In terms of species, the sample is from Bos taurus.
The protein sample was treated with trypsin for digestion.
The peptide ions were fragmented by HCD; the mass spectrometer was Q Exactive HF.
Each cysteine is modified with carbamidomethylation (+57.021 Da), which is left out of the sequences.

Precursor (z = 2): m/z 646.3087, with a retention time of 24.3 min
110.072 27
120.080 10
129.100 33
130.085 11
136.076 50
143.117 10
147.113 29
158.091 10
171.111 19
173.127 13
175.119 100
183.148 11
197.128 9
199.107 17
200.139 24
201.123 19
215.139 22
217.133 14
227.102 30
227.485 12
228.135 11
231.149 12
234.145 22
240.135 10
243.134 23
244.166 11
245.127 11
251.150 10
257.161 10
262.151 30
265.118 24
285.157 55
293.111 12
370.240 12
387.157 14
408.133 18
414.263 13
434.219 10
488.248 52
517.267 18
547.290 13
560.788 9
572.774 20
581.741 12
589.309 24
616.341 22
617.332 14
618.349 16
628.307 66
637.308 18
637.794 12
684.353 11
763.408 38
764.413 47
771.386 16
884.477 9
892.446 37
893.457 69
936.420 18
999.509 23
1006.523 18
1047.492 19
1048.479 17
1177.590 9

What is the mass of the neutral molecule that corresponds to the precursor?
Subtract 1.00728 from the m/z and multiply the result by 2: 1290.603 Da.

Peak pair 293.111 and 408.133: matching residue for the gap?
The spacing of 115.022 matches aspartate (D), whose residue mass is 115.027.

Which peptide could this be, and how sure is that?
YEDLSHLAESK
Reliability: 0.99
Other possibilities: none

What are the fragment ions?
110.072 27 imm. H
120.080 10 n/a
129.100 33 y1-H2O
130.085 11 y1-NH3
136.076 50 imm. Y
143.117 10 n/a
147.113 29 y1
158.091 10 n/a
171.111 19 n/a
173.127 13 n/a
175.119 100 n/a
183.148 11 n/a
197.128 9 n/a
199.107 17 n/a
200.139 24 n/a
201.123 19 n/a
215.139 22 n/a
217.133 14 n/a
227.102 30 n/a
227.485 12 n/a
228.135 11 n/a
231.149 12 n/a
234.145 22 y2
240.135 10 n/a
243.134 23 n/a
244.166 11 n/a
245.127 11 n/a
251.150 10 n/a
257.161 10 n/a
262.151 30 n/a
265.118 24 a2
285.157 55 n/a
293.111 12 b2
370.240 12 n/a
387.157 14 n/a
408.133 18 b3
414.263 13 n/a
434.219 10 y4
488.248 52 n/a
517.267 18 n/a
547.290 13 n/a
560.788 9 n/a
572.774 20 n/a
581.741 12 n/a
589.309 24 n/a
616.341 22 n/a
617.332 14 n/a
618.349 16 n/a
628.307 66 n/a
637.308 18 precursor-H2O++
637.794 12 precursor-NH3++
684.353 11 y6
763.408 38 n/a
764.413 47 n/a
771.386 16 y7
884.477 9 y8
892.446 37 n/a
893.457 69 n/a
936.420 18 n/a
999.509 23 y9
1006.523 18 n/a
1047.492 19 n/a
1048.479 17 n/a
1177.590 9 n/a

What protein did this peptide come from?
Utrophin (UTRN, A0AAA9TJR2), residues 1323 to 1333.

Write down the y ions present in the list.
y1, y2, y4, y6, y7, y8 and y9.

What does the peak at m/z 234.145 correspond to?
m/z 234.145 is labelled y2, which refers to the last 2 residues (SK), charge 1+.